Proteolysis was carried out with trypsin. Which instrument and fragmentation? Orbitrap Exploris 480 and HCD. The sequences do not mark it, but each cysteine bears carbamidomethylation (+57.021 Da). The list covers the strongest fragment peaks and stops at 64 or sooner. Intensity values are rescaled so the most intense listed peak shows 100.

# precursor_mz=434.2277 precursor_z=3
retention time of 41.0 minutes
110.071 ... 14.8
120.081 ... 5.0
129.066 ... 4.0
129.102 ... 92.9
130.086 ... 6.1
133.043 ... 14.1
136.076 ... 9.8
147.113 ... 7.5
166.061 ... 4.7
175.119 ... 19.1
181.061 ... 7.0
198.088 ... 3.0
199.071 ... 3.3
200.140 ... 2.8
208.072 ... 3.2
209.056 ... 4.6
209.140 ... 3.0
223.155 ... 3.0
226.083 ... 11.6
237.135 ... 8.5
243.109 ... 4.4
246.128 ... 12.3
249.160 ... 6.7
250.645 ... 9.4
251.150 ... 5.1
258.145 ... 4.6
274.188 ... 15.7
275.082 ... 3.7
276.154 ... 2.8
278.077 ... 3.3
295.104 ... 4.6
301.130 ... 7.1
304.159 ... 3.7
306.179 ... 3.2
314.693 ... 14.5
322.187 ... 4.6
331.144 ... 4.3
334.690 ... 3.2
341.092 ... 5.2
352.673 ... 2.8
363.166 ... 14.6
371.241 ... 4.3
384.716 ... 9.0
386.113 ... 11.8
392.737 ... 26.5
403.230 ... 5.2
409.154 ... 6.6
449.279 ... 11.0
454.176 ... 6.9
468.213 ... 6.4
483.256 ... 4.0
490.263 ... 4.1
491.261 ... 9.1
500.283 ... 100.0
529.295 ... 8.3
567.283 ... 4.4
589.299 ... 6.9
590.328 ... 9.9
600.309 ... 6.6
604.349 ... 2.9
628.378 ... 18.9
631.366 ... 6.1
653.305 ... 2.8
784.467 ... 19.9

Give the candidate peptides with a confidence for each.
- ENCIGVKPVER, near certain

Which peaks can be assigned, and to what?
133.04 [imm C(cam)], 175.12 [y_1], 226.08 [b_2-H2O], 250.65 [y_4++], 275.08 [internal NC], 304.16 [y_2], 306.18 [y_5-NH3++], 314.69 [y_5++], 331.14 [internal CIG], 386.11 [b_3-H2O], 392.74 [y_7++], 403.23 [y_3], 449.28 [y_8++], 483.26 [y_4-NH3], 500.28 [y_4], 529.30 [y_9++], 628.38 [y_5], 784.47 [y_7]

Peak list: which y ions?
y1, y2, y3, y4, y5, y7, y8 and y9.

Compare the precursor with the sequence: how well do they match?
Since the calculated m/z is 434.2274, the error works out to +0.6 ppm.

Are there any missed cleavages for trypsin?
Missed sites: 0.